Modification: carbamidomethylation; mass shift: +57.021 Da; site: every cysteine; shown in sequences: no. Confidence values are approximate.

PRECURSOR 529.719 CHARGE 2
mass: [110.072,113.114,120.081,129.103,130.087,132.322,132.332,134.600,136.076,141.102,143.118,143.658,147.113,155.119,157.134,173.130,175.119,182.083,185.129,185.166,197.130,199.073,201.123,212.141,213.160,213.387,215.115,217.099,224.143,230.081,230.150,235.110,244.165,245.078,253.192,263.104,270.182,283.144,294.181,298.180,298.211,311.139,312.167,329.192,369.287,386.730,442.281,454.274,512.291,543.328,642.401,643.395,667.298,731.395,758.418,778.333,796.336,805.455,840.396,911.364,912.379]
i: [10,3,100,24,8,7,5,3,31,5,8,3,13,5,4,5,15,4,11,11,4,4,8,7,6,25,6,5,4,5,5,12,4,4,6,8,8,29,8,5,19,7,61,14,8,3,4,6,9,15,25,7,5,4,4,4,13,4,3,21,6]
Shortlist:
#1 FDEDEEFK	very high
Formula: C47H63N9O19 | Calculated mass: 1057.4240 Da | Bond coverage: 5 of 7 | Protein match: Arginine--tRNA ligase, cytoplasmic (rars1, Q7ZVF4) | Position in protein: 281-288 | Organism: Danio rerio | Order taken from the database: D4-E6
Fragment matches:
147.11	y1
294.18	y2
667.30	y5
796.34	y6
911.36	y7
263.10	b2
129.10	y1-H2O
130.09	y1-NH3
778.33	y6-H2O
235.11	a2
120.08	imm F

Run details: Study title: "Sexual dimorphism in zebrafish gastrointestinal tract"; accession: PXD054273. The biological source of the sample is Danio rerio. The enzyme used for digestion was trypsin. Instrument used: Q Exactive HF. Fragmentation used: HCD.